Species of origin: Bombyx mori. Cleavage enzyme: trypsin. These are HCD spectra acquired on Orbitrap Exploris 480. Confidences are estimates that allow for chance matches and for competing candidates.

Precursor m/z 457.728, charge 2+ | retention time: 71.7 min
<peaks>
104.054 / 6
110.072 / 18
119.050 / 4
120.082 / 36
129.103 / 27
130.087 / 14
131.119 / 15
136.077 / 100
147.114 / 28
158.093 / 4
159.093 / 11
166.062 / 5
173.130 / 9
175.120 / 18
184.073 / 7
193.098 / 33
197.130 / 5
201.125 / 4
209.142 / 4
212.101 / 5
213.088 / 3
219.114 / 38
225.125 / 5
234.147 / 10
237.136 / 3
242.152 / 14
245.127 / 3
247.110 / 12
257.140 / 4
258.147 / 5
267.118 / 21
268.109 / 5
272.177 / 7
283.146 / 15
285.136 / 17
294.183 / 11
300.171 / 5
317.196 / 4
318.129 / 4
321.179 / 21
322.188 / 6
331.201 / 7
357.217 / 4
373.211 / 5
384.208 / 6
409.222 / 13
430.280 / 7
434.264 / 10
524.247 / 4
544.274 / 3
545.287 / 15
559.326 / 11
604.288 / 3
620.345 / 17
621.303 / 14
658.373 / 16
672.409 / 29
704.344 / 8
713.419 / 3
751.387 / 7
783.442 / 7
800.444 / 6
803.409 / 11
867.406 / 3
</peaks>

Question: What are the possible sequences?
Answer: {"YMWLSSK": "99%"}

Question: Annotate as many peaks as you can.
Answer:
immonium M	104.05
y1-H2O	129.10
y1-NH3	130.09
immonium Y	136.08
y1	147.11
immonium W	159.09
y2	234.15
a2	267.12
y3	321.18
y4	434.26
y5	620.35
y6	751.39
Apparently also in the isolation window: LQLEIAAR, charge 2, m/z 457.28; its peaks: y1 175.12, b2 242.15, y3 317.20, y4 430.28, y5 559.33, y6 672.41